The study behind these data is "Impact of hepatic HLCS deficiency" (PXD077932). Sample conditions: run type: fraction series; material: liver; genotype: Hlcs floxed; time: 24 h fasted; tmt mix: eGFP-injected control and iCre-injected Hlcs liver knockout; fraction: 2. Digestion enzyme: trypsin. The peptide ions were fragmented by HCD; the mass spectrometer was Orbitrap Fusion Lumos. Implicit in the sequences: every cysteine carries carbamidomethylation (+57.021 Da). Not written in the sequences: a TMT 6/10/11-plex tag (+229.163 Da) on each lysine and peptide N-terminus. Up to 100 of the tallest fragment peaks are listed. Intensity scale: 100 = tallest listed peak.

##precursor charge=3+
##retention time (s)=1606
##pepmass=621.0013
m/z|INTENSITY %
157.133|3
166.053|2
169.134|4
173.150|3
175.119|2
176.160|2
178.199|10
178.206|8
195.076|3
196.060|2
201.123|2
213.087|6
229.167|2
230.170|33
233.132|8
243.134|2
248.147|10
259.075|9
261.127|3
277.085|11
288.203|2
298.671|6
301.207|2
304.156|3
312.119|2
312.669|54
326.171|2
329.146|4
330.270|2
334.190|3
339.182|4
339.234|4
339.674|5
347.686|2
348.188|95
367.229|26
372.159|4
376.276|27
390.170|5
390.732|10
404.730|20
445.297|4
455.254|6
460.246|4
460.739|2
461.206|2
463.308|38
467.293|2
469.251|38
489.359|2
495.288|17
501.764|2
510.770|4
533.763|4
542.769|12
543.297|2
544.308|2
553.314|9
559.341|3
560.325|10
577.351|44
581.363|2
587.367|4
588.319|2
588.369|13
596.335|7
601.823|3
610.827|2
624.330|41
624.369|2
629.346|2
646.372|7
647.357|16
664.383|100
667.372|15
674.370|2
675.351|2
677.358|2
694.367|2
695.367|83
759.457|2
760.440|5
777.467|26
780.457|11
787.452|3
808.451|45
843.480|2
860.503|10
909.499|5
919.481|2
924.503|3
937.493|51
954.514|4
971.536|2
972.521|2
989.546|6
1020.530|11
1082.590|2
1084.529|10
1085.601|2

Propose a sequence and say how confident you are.
HQEALEM[Oxidation]ISNSK 0.99

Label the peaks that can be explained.
376.276 is y1; 463.308 is y2; 577.351 is y3; 664.383 is y4; 777.467 is y5; 924.503 is y6; 367.229 is b1; 495.288 is b2; 248.147 is b2++; 624.330 is b3; 312.669 is b3++; 695.367 is b4; 348.188 is b4++; 808.451 is b5; 404.730 is b5++; 937.493 is b6; 469.251 is b6++; 1084.529 is b7; 542.769 is b7++; 445.297 is y2-H2O; 559.341 is y3-H2O; 560.325 is y3-NH3; 646.372 is y4-H2O; 647.357 is y4-NH3; 759.457 is y5-H2O; 760.440 is y5-NH3; 860.503 is y6-CH4SO; 989.546 is y7-CH4SO; 610.827 is y9-NH3++; 675.351 is y10-NH3++; 304.156 is b3-NH3++; 677.358 is b4-H2O; 339.182 is b4-H2O++; 339.674 is b4-NH3++; 919.481 is b6-H2O; 460.246 is b6-H2O++; 460.739 is b6-NH3++; 1020.530 is b7-CH4SO; 533.763 is b7-H2O++; 339.234 is a1; 467.293 is a2; 596.335 is a3; 667.372 is a4; 780.457 is a5; 909.499 is a6; 201.123 is IS internal; 233.132 is M[Oxidation]I-CO internal; 243.134 is LE internal; 259.075 is EM[Oxidation]-H2O internal; 261.127 is M[Oxidation]I internal; 277.085 is EM[Oxidation] internal; 329.146 is QEA internal; 372.159 is LEM[Oxidation]-H2O internal; 390.170 is LEM[Oxidation] internal; 461.206 is ALEM[Oxidation] internal; 230.170 is cleaved tag

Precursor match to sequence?
Theoretical m/z = 621.0012, thus error = +0.2 ppm.